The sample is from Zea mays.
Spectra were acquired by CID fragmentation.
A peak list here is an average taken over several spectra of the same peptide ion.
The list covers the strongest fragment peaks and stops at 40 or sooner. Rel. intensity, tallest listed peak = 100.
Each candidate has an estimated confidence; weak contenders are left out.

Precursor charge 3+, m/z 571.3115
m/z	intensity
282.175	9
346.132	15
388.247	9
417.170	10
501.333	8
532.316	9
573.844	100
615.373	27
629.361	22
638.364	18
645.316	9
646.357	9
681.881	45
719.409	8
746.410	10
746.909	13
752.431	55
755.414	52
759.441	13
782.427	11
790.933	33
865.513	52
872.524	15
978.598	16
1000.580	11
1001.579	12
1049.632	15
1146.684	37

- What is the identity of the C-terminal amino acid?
  Lysine, i.e. K.

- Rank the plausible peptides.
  {"MAFSEPAILHNLLQK": "99%"}

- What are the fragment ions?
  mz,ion
282.18,int PAI
388.25,y3
501.33,y4
532.32,int PAILH
573.84,y10++
615.37,y5
629.36,y11-H2O++
638.36,y11++
646.36,int PAILHN
681.88,y12++
746.41,y13-H2O++
746.91,y13-H2O++ 13C
752.43,y6
755.41,y13++
790.93,y14++
865.51,y7
978.60,y8
1049.63,y9
1146.68,y10

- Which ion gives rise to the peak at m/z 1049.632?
  The peak at m/z 1049.632 is assigned to y9, which represents the last 9 residues (AILHNLLQK), charge 1+.

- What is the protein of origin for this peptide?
  Uroporphyrinogen decarboxylase, chloroplastic (LES22, O81220), residues 216 to 230.